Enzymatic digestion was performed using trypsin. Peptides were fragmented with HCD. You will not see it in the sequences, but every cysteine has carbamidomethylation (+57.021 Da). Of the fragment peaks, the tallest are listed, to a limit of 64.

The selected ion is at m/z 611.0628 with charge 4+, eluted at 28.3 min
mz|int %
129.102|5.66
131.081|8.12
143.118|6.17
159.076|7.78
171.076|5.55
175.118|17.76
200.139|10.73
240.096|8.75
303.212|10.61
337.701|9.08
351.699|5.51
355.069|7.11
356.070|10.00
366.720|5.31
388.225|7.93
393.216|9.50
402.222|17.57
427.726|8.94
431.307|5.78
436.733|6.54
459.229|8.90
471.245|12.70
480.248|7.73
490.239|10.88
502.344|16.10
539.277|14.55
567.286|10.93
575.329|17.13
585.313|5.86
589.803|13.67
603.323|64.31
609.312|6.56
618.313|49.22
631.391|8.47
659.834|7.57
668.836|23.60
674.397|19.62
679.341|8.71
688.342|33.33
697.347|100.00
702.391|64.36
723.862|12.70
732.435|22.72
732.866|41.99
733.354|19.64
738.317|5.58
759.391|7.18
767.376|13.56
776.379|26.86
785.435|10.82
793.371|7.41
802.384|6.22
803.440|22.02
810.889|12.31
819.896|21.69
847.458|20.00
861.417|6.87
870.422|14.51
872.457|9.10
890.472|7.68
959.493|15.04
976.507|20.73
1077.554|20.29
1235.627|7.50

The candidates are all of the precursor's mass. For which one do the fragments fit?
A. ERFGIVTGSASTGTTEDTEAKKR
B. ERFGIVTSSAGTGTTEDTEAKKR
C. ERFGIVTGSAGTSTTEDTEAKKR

Candidate B.

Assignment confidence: 99%
Peak annotations: 131.081: internal SA-CO; 159.076: internal SA; 175.118: y1; 200.139: internal AK; 303.212: y2; 351.699: b6++; 366.720: y6++; 393.216: b7-H2O++; 402.222: b7++; 431.307: y3; 436.733: b8-H2O++; 480.248: b9-H2O++; 490.239: b4; 502.344: y4; 539.277: y9++; 575.329: a5; 585.313: b5-H2O; 589.803: y10++; 603.323: b5; 609.312: y11-H2O++; 618.313: y11++; 631.391: y5; 659.834: y12-H2O++; 668.836: y12++; 674.397: a6; 688.342: y13-H2O++; 697.347: y13++; 702.391: b6; 723.862: y14-H2O++; 732.435: y6; 732.866: y14++; 767.376: y15-H2O++; 776.379: y15++; 785.435: b7-H2O; 803.440: b7; 810.889: y16-H2O++; 819.896: y16++; 847.458: y7; 861.417: y17-H2O++; 870.422: y17++; 872.457: b8-H2O; 890.472: b8; 959.493: b9-H2O; 976.507: y8; 1077.554: y9; 1235.627: y11